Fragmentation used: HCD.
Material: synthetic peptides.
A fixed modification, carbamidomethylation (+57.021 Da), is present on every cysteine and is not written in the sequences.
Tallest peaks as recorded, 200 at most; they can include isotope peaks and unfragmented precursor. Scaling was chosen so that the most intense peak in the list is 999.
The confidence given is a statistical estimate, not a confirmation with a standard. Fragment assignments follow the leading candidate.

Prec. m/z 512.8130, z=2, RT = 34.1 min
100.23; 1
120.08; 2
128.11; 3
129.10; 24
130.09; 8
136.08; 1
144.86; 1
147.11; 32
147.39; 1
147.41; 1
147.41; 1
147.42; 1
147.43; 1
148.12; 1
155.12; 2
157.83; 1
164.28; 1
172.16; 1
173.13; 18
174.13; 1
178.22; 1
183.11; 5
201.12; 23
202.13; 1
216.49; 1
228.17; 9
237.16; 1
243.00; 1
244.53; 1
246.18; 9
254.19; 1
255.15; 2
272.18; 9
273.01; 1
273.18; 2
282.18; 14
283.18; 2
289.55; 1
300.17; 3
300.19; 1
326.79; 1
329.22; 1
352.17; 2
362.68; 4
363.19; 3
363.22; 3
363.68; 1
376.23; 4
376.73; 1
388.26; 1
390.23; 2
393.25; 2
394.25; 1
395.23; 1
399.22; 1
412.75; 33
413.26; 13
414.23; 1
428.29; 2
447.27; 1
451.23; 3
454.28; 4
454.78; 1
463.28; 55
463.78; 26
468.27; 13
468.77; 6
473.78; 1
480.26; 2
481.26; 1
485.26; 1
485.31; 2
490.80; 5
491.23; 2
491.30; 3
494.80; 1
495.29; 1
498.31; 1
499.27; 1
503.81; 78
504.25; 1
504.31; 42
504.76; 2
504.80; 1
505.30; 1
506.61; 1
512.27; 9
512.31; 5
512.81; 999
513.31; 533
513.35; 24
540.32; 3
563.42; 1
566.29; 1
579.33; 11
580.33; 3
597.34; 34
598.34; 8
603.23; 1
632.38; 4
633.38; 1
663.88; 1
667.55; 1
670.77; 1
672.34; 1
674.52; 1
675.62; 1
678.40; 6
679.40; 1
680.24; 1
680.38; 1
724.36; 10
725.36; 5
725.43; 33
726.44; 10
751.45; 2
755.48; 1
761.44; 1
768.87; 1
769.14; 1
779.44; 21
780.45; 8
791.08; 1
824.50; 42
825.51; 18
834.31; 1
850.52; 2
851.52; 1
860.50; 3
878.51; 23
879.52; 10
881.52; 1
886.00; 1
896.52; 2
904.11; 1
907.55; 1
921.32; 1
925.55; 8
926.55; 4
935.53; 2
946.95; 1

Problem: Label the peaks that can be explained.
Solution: 147.11 y1, 246.18 y2, 393.25 y3, 540.32 y4, 597.34 y5, 725.43 y6, 363.22 y6²⁺, 824.50 y7, 412.75 y7²⁺, 925.55 y8, 463.28 y8²⁺, 201.12 b2, 300.19 b3, 428.29 b4, 485.31 b5, 632.38 b6, 779.44 b7, 390.23 b7²⁺, 878.51 b8, 129.10 y1-H2O, 130.09 y1-NH3, 228.17 y2-H2O, 907.55 y8-H2O, 454.28 y8-H2O²⁺, 183.11 b2-H2O, 282.18 b3-H2O, 761.44 b7-H2O, 860.50 b8-H2O, 173.13 a2, 751.45 a7, 850.52 a8, 503.81 precursor-H2O²⁺, 512.81 precursor²⁺, 329.22 int TVK, 352.17 int GFF, 451.23 int GFFV, 480.26 int KGFF, 120.08 F immonium, 174.13 a2 13C, 202.13 b2 13C, 283.18 b3-H2O 13C, 394.25 y3 13C, 413.26 y7²⁺ 13C, 454.78 y8-H2O²⁺ 13C, 463.78 y8²⁺ 13C, 481.26 int KGFF 13C, 504.31 precursor-H2O²⁺ 13C, 513.31 precursor²⁺ 13C, 598.34 y5 13C, 633.38 b6 13C, 726.44 y6 13C, 780.45 b7 13C, 825.51 y7 13C, 879.52 b8 13C, 926.55 y8 13C

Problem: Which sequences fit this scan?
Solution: VTVKGFFVK
Confidence: 0.99
Competing matches: none

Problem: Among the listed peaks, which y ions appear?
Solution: y1, y2, y3, y4, y5, y6, y7 and y8.

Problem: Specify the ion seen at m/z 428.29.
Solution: The m/z 428.29 peak is b4, meaning the first 4 residues (VTVK), charge 1+.

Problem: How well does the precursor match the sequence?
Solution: Taking 512.8131 as the calculated m/z, the error equals -0.2 ppm.